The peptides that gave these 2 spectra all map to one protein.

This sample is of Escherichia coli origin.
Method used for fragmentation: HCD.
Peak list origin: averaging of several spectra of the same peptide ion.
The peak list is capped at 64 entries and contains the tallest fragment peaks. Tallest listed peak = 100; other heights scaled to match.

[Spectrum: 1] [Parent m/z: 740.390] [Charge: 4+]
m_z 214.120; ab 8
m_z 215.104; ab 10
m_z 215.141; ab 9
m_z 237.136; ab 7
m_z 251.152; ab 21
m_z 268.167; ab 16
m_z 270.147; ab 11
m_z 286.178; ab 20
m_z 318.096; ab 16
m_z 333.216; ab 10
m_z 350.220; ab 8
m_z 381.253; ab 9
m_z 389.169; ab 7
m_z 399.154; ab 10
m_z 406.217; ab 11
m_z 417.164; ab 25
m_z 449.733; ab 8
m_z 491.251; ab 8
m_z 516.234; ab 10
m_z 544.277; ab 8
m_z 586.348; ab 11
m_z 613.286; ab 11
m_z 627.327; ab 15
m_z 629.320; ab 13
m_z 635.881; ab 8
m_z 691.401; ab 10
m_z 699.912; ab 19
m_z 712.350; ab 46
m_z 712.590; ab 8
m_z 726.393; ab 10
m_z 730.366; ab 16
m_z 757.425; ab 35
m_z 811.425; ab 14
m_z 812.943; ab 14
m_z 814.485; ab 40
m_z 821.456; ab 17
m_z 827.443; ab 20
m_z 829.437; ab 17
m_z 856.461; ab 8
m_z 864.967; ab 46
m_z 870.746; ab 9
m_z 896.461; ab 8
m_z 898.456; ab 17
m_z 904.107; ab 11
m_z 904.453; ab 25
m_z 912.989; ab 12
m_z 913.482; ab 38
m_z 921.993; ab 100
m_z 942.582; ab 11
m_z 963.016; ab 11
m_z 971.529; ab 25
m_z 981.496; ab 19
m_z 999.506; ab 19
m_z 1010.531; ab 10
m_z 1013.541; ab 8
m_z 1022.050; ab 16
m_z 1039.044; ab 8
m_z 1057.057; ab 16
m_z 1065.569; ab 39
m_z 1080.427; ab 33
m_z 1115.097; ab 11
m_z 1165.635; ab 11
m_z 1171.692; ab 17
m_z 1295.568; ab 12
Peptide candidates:
#1 VN(deam)SDVLTVSTVNSQDQVTQKPLRDSVK, probability 99%
Ion assignments:
  214.120 VN internal
  215.104 b2
  215.141 LT internal
  318.096 N(deam)SD internal
  333.216 y3
  389.169 a4
  399.154 b4-H2O
  417.164 b4
  516.234 b5
  586.348 y10²⁺
  629.320 b6
  635.881 y11²⁺
  691.401 y12-NH3²⁺
  699.912 y12²⁺
  712.350 b7-H2O
  730.366 b7
  757.425 y13²⁺
  811.425 b8-H2O
  812.943 y14-NH3²⁺
  814.485 y7
  821.456 y14²⁺
  829.437 b8
  856.461 y15-NH3²⁺
  864.967 y15²⁺
  898.456 b9-H2O
  912.989 y16-H2O²⁺
  913.482 y16-NH3²⁺
  921.993 y16²⁺
  942.582 y8
  963.016 y17-NH3²⁺
  971.529 y17²⁺
  999.506 b10-H2O
  1013.541 y18-NH3²⁺
  1022.050 y18²⁺
  1057.057 y19-NH3²⁺
  1065.569 y19²⁺
  1115.097 y20²⁺
  1165.635 y21²⁺
  1171.692 y10

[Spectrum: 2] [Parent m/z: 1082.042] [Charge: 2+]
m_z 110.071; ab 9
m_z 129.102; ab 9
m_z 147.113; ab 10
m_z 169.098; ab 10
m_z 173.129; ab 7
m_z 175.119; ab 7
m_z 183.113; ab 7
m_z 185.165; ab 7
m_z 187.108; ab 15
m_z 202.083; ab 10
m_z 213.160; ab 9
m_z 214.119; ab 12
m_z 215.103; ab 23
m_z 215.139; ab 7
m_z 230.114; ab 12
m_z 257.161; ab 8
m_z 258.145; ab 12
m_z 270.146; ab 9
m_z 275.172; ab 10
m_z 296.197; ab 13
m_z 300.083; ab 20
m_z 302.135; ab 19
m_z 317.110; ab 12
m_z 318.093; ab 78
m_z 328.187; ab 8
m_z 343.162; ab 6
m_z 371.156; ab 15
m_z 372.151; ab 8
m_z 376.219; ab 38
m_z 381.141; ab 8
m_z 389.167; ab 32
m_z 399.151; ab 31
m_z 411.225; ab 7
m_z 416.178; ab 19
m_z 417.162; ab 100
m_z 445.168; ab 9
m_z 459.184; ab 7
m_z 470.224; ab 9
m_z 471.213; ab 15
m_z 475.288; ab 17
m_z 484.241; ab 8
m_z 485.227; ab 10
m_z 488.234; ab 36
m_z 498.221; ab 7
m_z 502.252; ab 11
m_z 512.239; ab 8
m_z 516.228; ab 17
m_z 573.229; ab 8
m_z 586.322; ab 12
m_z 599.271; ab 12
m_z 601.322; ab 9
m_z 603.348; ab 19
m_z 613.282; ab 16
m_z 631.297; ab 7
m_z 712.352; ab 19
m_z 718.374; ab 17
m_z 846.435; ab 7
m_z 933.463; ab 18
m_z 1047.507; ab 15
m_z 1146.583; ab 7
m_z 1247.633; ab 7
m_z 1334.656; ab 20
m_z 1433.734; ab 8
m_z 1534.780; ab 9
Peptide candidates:
#1 VN(deam)SDVLTVSTVNSQDQVTQK, probability 99%
Ion assignments:
  129.102 y1-H2O
  147.113 y1
  185.165 VL-CO internal
  187.108 a2
  202.083 NS internal
  213.160 VL internal
  214.119 VN internal
  215.103 b2
  215.139 LT internal
  230.114 TQ internal
  257.161 y2-H2O
  258.145 y2-NH3
  275.172 y2
  300.083 N(deam)SD-H2O internal
  302.135 b3
  318.093 N(deam)SD internal
  328.187 DVL internal
  343.162 DQV internal
  372.151 QDQ internal
  376.219 y3
  389.167 a4
  399.151 b4-H2O
  417.162 b4
  445.168 NSQD internal
  459.184 SQDQ internal
  475.288 y4
  488.234 a5
  498.221 b5-H2O
  516.228 b5
  586.322 y5-NH3
  603.348 y5
  712.352 b7-H2O
  718.374 y6
  846.435 y7
  933.463 y8
  1047.507 y9
  1146.583 y10
  1247.633 y11
  1334.656 y12
  1433.734 y13
  1534.780 y14

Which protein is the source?
DNA-binding protein Fis (fis, P0A6R3).

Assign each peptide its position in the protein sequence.
VNSDVLTVSTVNSQDQVTQK (6-25), VNSDVLTVSTVNSQDQVTQKPLRDSVK (6-32).

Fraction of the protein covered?
Covered: 27 of 98 residues = 28%.